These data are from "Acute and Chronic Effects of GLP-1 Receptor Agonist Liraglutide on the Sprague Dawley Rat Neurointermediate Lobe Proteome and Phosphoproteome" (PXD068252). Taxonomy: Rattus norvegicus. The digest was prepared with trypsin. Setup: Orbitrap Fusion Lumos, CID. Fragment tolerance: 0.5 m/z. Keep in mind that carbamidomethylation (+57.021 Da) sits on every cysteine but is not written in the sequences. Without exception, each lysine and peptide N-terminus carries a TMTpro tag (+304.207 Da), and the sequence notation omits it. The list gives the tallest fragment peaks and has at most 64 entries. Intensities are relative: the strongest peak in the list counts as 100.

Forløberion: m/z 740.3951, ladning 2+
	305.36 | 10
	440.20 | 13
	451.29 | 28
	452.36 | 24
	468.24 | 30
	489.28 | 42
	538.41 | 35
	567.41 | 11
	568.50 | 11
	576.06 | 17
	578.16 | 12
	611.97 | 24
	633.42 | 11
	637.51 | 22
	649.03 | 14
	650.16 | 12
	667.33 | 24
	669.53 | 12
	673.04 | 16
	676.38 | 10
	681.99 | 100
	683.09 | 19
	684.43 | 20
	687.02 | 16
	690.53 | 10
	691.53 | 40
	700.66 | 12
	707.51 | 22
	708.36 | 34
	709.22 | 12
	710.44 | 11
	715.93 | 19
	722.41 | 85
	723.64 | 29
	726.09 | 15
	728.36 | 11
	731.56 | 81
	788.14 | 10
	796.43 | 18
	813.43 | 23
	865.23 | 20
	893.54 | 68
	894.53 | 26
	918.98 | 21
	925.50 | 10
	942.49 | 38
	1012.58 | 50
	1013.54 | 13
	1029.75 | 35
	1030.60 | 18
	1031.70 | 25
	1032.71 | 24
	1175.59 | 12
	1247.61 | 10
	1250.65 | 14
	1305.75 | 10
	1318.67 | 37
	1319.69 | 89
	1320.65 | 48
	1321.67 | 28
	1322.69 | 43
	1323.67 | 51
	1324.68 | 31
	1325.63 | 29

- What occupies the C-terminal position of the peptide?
  K, lysine.

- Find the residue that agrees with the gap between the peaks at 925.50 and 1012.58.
  The separation is 87.08, consistent with serine (S) at residue mass 87.03.

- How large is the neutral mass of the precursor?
  Taking the proton mass 1.00728 off the m/z and then multiplying by 2 gives 1478.776 Da.

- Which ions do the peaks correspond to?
  a1 at 440.20; y1 at 451.29; b1 at 468.24; y2 at 538.41; y3 at 667.33; b3 at 684.43; parent-H2O++ at 731.56; y4 at 796.43; b4 at 813.43; y5 at 925.50; b5 at 942.49; y6 at 1012.58; y6 isotope at 1013.54; b6 at 1029.75; b6 isotope at 1030.60

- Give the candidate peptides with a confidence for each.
  YSEEESK (secure, 99%)